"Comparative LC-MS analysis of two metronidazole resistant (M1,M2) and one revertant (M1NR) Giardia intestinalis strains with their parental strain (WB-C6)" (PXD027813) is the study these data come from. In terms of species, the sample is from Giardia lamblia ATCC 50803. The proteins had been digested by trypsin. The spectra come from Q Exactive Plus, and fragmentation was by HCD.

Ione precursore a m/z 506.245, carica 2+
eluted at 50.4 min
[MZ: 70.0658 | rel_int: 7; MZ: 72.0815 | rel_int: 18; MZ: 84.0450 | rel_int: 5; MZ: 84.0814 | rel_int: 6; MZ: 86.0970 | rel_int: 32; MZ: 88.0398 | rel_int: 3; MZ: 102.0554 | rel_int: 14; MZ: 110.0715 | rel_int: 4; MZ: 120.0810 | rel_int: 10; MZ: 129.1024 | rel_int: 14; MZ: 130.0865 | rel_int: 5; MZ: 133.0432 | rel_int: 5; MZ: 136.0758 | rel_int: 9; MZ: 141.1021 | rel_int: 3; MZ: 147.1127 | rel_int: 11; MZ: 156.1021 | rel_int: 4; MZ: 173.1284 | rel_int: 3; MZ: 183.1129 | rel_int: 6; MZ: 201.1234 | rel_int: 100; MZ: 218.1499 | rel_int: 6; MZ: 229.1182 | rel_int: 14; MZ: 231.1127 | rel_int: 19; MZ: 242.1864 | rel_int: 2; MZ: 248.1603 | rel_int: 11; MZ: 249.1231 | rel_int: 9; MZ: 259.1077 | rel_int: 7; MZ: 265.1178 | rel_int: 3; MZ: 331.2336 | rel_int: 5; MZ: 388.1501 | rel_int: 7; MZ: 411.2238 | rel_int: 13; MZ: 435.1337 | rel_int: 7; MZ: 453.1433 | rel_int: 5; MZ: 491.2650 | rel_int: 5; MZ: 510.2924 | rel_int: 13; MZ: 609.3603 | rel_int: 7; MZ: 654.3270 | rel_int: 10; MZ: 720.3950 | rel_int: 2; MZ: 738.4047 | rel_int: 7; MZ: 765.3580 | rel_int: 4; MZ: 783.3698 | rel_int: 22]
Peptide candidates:
1. DIEYC[+57.0215]LAK (99%)
Monoisotopic mass: 1010.4743 Da; Intensity explained: 65%; Cleavages seen: 6 of 7; Organism: Giardia intestinalis; Stretches of unproven order: D1-I2
Assigned peaks: y1 147.11 | y2 218.15 | y3 331.23 | y4 491.27 | y5 654.33 | y6 783.37 | b2 229.12 | y1-H2O 129.10 | y1-NH3 130.09 | y6-H2O 765.36 | a1 88.04 | a2 201.12 | int. EYC[+57.0215]-H2O 435.13 | int. EYC[+57.0215] 453.14 | imm. E-H2O 84.05 | imm. K-NH3 84.08 | imm. L/I 86.10 | imm. E 102.06 | imm. C(cam) 133.04 | imm. Y 136.08